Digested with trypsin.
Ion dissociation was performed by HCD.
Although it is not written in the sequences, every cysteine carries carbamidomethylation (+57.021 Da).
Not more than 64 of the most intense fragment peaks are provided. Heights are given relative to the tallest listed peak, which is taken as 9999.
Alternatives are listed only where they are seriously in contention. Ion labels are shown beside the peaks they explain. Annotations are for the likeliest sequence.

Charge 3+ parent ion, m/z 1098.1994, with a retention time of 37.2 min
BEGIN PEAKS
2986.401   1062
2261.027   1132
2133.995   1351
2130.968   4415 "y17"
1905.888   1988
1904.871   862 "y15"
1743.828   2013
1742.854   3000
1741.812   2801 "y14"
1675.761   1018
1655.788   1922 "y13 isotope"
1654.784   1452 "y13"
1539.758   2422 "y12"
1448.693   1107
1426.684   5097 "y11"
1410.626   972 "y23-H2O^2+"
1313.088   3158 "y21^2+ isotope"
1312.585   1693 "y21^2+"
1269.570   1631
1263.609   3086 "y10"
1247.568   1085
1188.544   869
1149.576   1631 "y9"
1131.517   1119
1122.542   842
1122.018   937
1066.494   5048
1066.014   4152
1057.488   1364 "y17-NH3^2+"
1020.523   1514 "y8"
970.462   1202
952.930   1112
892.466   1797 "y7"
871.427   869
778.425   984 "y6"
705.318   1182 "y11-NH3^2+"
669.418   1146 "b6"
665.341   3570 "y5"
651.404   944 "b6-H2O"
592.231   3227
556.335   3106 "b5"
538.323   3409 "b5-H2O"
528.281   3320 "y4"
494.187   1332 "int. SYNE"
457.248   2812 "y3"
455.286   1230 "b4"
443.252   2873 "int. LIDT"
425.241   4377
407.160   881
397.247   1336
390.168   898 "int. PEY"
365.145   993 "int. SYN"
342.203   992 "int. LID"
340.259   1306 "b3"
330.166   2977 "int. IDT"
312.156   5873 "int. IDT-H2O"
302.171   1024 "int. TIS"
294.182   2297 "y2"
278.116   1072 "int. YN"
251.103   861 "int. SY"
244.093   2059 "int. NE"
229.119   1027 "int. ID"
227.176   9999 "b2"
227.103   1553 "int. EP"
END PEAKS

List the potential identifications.
ILIDTISYNEPEYSDIYNEQNLHAYFK (0.99)